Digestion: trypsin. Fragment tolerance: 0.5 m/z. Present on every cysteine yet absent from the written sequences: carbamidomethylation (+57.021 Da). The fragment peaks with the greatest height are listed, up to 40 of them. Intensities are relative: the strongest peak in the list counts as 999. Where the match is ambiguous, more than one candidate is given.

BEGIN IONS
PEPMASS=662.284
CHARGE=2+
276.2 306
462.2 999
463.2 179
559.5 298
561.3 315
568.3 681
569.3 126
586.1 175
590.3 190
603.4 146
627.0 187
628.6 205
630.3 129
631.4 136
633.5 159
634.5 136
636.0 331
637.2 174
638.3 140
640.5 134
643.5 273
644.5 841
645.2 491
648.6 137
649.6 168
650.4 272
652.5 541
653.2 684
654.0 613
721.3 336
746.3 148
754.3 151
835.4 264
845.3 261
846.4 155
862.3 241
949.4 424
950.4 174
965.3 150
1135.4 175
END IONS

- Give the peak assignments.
  y2	276.2
y3	462.2
y4	561.3
y5	721.3
y6	835.4
y7	949.4
y9	1135.4
y9 2+	568.3
b8	862.3
b6-NH3	586.1
b7-NH3	746.3
b8-NH3	845.3
p-H2O 2+	653.2
y3 M+1	463.2
b8-NH3 M+1	846.4
y7 M+1	950.4

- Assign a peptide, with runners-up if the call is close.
  1) GMGENNCVWTR | 0.99

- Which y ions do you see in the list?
  y2, y3, y4, y5, y6, y7 and y9.

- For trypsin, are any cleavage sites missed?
  None were missed.